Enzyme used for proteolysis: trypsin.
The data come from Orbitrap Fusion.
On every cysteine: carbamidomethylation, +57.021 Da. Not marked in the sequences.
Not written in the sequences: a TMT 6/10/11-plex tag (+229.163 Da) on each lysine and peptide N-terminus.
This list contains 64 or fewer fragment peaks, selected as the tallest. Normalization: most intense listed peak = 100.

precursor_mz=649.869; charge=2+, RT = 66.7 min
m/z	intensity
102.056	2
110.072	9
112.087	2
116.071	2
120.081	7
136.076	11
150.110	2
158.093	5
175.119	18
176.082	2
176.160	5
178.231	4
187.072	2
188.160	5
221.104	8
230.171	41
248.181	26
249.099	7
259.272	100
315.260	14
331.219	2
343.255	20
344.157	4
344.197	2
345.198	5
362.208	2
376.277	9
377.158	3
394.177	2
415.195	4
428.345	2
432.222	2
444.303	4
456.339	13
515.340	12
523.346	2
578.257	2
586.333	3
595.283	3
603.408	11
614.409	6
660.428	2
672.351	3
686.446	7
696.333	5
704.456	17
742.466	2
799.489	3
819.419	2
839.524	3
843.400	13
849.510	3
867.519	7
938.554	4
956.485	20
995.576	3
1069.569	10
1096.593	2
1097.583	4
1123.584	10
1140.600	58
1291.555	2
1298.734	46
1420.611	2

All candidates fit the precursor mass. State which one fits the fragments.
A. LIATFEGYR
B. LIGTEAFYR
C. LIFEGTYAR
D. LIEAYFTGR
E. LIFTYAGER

Answer: E
Matched ions (b and y): 5 for A, 6 for B, 7 for C, 5 for D and 13 for E.

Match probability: 0.99
Identified fragments: 102.056 (E immonium) | 112.087 (R-NH3 immonium) | 120.081 (F immonium) | 136.076 (Y immonium) | 158.093 (y1-NH3) | 175.119 (y1) | 230.171 (tag ion) | 315.260 (a1) | 343.255 (b1) | 344.157 (y3-NH3) | 344.197 (internal-IFT-H2O) | 362.208 (internal-IFT) | 415.195 (y4-NH3) | 428.345 (a2) | 432.222 (y4) | 456.339 (b2) | 578.257 (y5-NH3) | 595.283 (y5) | 603.408 (b3) | 686.446 (b4-H2O) | 696.333 (y6) | 704.456 (b4) | 839.524 (a5) | 843.400 (y7) | 849.510 (b5-H2O) | 867.519 (b5) | 938.554 (b6) | 956.485 (y8) | 995.576 (b7) | 1298.734 (p)